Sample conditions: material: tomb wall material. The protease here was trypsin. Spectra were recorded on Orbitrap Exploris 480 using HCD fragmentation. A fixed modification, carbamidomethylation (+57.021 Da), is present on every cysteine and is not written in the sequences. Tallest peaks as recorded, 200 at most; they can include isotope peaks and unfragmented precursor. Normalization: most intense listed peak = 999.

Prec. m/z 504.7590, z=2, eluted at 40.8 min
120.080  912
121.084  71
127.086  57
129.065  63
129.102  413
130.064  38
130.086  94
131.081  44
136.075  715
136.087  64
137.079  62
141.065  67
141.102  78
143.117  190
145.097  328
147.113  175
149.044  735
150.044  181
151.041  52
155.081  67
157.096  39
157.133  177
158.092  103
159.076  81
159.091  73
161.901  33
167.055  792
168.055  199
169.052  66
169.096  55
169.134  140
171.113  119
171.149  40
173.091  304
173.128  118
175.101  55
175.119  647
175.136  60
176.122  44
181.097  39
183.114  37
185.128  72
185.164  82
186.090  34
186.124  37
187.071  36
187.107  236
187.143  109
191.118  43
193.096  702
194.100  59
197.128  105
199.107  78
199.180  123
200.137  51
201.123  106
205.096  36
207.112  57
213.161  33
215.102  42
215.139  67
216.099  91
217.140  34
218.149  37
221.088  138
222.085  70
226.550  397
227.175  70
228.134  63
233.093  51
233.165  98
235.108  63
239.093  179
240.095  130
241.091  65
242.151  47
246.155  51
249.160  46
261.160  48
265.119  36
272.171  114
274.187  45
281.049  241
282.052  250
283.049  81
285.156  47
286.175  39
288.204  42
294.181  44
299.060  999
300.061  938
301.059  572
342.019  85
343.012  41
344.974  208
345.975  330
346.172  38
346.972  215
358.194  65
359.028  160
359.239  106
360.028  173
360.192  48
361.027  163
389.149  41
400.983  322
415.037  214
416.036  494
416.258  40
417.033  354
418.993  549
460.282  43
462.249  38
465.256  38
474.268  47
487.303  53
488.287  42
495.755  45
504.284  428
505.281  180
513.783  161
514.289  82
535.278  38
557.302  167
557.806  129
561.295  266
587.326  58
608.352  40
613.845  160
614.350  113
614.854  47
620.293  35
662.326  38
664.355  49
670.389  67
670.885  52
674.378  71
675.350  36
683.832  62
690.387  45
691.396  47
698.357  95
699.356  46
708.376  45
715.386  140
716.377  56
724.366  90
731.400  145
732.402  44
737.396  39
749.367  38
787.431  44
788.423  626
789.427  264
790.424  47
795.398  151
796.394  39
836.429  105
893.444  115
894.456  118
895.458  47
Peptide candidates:
  GYGGLSDLAR	likely, 70%
  GYGGLSDIAR	long shot, 25%
Measured neutral mass: 1007.503 Da
Peak identities (top candidate):
- Y immonium, 136.075
- a2, 193.096
- y1, 175.119
- y8, 788.423
- y5, 561.295
- y8 M+1, 789.427
- y7, 731.400
- b2, 221.088
- y3, 359.239
- y1-NH3, 158.092
- y6, 674.378
- Y immonium M+1, 137.079
- a2 M+1, 194.100
- y2, 246.155
- y8 M+2, 790.424
- y4, 474.268
- prec-H2O++, 495.755
- y7 M+1, 732.402
- y1 M+1, 176.122